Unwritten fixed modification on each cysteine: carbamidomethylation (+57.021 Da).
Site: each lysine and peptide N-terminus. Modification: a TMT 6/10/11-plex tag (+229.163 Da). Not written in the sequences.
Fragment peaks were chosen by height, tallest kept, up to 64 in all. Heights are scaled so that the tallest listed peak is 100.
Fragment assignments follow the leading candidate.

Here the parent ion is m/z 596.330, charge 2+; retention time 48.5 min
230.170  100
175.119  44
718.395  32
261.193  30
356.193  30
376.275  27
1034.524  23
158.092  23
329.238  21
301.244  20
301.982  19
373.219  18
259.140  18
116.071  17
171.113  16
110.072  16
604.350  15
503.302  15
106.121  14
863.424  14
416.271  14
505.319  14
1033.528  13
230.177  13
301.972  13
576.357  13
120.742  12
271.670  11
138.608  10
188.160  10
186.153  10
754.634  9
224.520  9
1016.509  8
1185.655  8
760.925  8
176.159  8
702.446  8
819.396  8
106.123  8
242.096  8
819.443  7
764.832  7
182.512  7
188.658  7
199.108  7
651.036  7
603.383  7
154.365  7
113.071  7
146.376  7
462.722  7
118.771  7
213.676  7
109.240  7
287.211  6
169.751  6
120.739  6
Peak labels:
175.119	y1 +R
373.219	y3 +PT
863.424	y8
329.238	b1 +V
416.271	b2 +S
503.302	b3 +S
604.350	b4 +T
718.395	b5 +N
819.443	b6 +T
158.092	y1-NH3
259.140	y2-NH3
356.193	y3-NH3
301.244	a1
576.357	a4
230.170	tag ion
Peptide candidates:
#1 VSSTNTPTR, confident
Modified residues: only the fixed ones
Chemical formula: C46[13C]4H87N14[15N]O18
Monoisotopic mass: 1190.6458 Da
Bond coverage: 7 of 8
Precursor neutral mass: 1190.645 Da
Order taken from the database: P7-T8

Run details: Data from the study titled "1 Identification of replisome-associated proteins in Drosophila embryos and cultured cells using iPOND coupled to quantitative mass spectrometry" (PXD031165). The sample originates from Drosophila melanogaster. The protease used was trypsin. Which fragmentation method? HCD.